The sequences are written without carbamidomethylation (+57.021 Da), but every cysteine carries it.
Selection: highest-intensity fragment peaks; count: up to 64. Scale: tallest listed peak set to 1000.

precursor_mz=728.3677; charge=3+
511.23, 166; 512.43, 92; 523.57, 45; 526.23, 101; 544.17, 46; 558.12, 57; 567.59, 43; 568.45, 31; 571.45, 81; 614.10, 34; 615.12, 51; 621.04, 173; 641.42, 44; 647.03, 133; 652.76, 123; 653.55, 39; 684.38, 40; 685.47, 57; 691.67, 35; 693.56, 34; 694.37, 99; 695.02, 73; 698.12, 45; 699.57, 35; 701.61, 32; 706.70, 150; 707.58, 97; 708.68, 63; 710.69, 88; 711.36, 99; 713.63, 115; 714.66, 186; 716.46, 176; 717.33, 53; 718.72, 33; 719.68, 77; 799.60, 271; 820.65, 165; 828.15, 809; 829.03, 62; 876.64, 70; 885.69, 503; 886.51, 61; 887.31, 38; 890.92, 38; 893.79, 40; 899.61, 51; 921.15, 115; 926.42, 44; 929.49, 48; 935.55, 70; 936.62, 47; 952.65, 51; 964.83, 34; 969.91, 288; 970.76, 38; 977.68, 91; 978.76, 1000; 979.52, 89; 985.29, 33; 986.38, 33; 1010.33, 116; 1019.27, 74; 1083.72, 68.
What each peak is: {"b4-H2O": 511.23, "y4": 526.23, "y10^2": 571.45, "y11^2": 621.04, "y5": 641.42, "y17^3": 652.76, "y12^2": 694.37, "y6-NH3": 711.36, "y14^2": 799.60, "b15-H2O^2": 820.65, "y15^2": 828.15, "y16^2": 885.69, "y17^2": 978.76}
Ranking: {"QVWDGPLFVRVSASDYTDK": "fairly high, 90%"}
Modifications: none
Calculated monoisotopic mass: 2182.0695 Da
Error: +5.4 ppm
Bonds covered: 9 of 18
Protein's organism: Bacillus subtilis
Observed mass: 2182.081 Da
Order not shown by the fragments: Q1-V2, P6-L7, R10-S14, Y16-K19

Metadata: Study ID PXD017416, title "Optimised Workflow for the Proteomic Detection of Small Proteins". The sample derives from Bacillus subtilis subsp. subtilis str. 168. Experimental condition: strain: 168 trp+; material: cells; extract: Lys-C digest; method: LTQ Orbitrap Elite, CID. Precursor fragmentation: CID. Low-resolution MS/MS; allow 0.5 m/z on fragment masses.